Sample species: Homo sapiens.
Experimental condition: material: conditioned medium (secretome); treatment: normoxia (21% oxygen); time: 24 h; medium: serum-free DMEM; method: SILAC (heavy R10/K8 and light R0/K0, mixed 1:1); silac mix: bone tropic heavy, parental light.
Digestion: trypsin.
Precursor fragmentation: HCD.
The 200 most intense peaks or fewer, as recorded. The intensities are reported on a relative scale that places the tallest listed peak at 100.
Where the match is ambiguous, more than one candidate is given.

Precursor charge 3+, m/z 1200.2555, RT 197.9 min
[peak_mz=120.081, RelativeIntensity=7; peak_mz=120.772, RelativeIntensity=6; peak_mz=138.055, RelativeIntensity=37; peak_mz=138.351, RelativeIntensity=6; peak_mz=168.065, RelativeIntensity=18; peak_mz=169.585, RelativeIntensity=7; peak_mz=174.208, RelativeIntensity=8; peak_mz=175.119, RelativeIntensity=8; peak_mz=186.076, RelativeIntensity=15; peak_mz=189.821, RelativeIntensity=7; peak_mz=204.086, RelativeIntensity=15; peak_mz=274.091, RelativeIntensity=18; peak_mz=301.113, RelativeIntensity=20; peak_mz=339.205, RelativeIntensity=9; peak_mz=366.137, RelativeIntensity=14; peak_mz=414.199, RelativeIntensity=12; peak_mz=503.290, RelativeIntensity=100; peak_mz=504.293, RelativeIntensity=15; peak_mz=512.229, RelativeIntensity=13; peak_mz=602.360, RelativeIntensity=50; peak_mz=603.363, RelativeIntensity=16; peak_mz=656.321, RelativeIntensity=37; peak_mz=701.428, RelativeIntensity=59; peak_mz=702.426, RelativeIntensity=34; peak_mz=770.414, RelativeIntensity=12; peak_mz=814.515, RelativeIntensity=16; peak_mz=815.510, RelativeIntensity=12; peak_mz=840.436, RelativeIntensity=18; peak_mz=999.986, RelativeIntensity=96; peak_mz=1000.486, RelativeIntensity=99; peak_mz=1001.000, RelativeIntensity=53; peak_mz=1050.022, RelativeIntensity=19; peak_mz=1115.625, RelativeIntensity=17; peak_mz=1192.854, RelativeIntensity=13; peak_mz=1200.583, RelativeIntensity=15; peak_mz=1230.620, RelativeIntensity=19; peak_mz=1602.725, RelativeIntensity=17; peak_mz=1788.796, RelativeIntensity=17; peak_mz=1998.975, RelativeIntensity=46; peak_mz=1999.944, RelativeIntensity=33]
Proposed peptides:
1. DGQILELADSTQTQVPLGEDEQDDWIVVSQLR picked at isotope +1 - good, 90%
Modifications: none; Calculated monoisotopic mass: 3596.7482 Da; Protein match: Tyrosine-protein kinase receptor UFO (AXL, P30530); Precursor neutral mass: 3597.745 Da (M+1 peak)
Labelled peaks: 175.12: y1 | 301.11: b3 | 414.20: b4 | 503.29: y4 | 504.29: y4 M+1 | 602.36: y5 | 603.36: y5 M+1 | 656.32: b6 | 701.43: y6 | 702.43: y6 M+1 | 814.52: y7 | 840.44: b8 | 999.99: y17++ | 1000.49: y17++ M+1 | 1115.63: y9 | 1998.98: y17